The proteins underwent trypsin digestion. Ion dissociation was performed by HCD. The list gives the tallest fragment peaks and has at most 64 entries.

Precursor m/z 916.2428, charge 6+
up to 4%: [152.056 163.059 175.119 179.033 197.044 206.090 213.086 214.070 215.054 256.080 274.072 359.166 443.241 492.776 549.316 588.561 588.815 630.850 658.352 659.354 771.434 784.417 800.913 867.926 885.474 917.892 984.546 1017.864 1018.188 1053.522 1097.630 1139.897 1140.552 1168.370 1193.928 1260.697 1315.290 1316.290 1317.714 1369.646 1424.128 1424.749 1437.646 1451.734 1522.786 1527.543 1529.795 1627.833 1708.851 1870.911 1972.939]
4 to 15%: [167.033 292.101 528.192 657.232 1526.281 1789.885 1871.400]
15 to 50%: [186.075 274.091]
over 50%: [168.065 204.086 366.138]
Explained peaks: {"175.119": "y1+ +R", "359.166": "b3+ +RSD", "658.352": "b6+ +SVI", "771.434": "b7+ +L", "885.474": "b8+ +N", "443.241": "b8++", "984.546": "b9+ +V", "492.776": "b9++", "1097.630": "b10+ +L", "549.316": "b10++", "1260.697": "b11+ +Y", "630.850": "b11++", "1317.714": "b12+ +G", "659.354": "b12++", "1529.795": "b14+ +PD", "800.913": "b15++ +A", "867.926": "y16-NH3++", "168.065": "HexNAc-2H2O", "186.075": "HexNAc-H2O", "204.086": "HexNAc", "274.091": "NeuAc-H2O", "292.101": "NeuAc", "366.138": "HexHexNAc", "528.192": "Hex2HexNAc", "657.232": "HexHexNAcNeuAc", "1017.864": "Y1+++", "1424.749": "Y0++", "1526.281": "Y1++", "1627.833": "Y2++", "1708.851": "Y3++", "1789.885": "Y4++", "1870.911": "Y5++", "213.086": "int(PD)", "1871.400": "Y5++ isotope"}
Possible peptides:
* RSDSVILNVLYGPDAPTISPLN[+2643.9414]TSYR, probability 0.90
PTMs: an N-glycan of composition HexNAc6Hex7NeuAc1 on N22
Elemental formula: C227H367N41O114
Share of listed intensity explained: 88%
Precursor neutral mass: 5491.413 Da
Order taken from the database: R1-D3, S4-I6, P13-D14, P16-Y25